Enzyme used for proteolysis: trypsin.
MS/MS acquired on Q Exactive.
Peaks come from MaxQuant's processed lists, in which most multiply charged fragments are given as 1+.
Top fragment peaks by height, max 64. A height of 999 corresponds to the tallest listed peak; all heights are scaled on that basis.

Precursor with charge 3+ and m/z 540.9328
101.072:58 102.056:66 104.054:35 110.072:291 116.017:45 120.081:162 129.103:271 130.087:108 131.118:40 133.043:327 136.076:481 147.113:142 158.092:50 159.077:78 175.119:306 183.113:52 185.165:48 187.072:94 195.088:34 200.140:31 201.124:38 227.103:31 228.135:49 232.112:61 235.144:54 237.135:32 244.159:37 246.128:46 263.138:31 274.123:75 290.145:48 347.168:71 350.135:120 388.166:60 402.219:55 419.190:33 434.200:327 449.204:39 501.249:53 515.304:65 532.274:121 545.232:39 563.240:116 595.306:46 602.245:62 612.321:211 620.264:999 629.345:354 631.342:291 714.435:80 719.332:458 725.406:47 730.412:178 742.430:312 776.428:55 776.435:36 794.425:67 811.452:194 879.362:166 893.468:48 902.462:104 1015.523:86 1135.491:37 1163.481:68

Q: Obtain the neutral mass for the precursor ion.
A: 1619.777 Da, the result of (m/z minus 1.00728) times 3.

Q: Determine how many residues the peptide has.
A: The peptide is 14 residues long.

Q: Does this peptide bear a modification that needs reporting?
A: Yes. Modification entry: carbamidomethylation on C3 and carbamidomethylation on C7.

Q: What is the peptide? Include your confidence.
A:
- KLC(+57.02)INIC(+57.02)VGESGDR	99%

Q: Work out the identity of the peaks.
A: 102.056 (imm. E), 133.043 (imm. C(cam)), 158.092 (y1-NH3), 159.077 (internal GE-CO), 175.119 (y1), 187.072 (internal GE), 200.140 (internal IN-CO), 228.135 (internal IN), 246.128 (internal LC(+57.02)-CO), 274.123 (internal LC(+57.02)), 290.145 (y2), 347.168 (y3), 388.166 (internal C(+57.02)IN), 402.219 (b3), 434.200 (y4), 501.249 (internal LC(+57.02)IN), 515.304 (b4), 545.232 (y5-H2O), 563.240 (y5), 612.321 (b5-NH3), 620.264 (y6), 629.345 (b5), 714.435 (a6), 719.332 (y7), 725.406 (b6-NH3), 742.430 (b6), 879.362 (y8), 902.462 (b7)

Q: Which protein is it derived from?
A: Large ribosomal subunit protein uL5 (Tb09.160.5580, Q38EI9), residues 23 to 36.